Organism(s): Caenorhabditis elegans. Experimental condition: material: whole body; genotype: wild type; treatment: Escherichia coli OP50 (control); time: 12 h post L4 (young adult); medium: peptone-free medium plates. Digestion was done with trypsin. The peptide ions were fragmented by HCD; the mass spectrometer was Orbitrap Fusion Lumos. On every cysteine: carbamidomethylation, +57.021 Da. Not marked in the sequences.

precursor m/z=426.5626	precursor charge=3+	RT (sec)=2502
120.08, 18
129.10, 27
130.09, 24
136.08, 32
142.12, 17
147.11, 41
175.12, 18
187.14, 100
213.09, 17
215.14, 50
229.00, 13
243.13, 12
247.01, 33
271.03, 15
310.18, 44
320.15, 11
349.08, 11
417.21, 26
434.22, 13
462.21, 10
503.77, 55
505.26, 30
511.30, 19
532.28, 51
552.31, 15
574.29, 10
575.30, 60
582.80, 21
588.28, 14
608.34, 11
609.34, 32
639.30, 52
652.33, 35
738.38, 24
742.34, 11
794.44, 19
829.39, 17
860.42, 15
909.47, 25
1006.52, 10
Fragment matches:
mz,ion
147.11,y1+ +K
310.18,y2+ +Y
552.31,y4+ +EI
794.44,y6+ +NK
909.47,y7+ +D
1006.52,y8+ +P
503.77,y8++
532.28,y9++ +G
582.80,y10++ +T
215.14,b2+ +IT
129.10,y1-H2O+
130.09,y1-NH3+
574.29,y10-NH3++
187.14,a2+
213.09,internal PD
243.13,internal EI
136.08,immonium Y
Match: ITGPDNKEIYK, 0.99
Modified residues: none; Theoretical neutral mass: 1276.6663 Da; Precursor error: -0.3 ppm; Intensity explained: 52%; Bonds covered: 8 of 10; Measured neutral mass: 1276.666 Da; Order not fixed by the main ion series: N6-K7, E8-I9